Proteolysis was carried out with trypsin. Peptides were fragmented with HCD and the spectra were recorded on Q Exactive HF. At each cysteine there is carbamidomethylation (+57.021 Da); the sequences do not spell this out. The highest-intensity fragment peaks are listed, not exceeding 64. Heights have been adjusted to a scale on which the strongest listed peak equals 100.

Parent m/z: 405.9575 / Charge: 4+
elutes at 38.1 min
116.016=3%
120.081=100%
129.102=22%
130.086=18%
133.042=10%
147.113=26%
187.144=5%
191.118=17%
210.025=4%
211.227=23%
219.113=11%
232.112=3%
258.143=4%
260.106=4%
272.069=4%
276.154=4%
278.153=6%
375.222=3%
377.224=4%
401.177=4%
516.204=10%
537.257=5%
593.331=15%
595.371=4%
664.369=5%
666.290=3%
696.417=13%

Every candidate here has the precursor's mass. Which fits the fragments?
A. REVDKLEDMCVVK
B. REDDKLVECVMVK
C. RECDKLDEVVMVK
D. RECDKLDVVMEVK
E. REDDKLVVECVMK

E
How many b and y ions does each candidate match? 1 for A, 4 for B, 2 for C, 2 for D and 7 for E.

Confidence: very high, 99%
Annotation:
y(1)-H2O: 129.102
y(1)-NH3: 130.086
immonium C(cam): 133.042
y(1): 147.113
y(2): 278.153
y(3): 377.224
b(3): 401.177
b(4): 516.204
y(4): 537.257
y(5): 666.290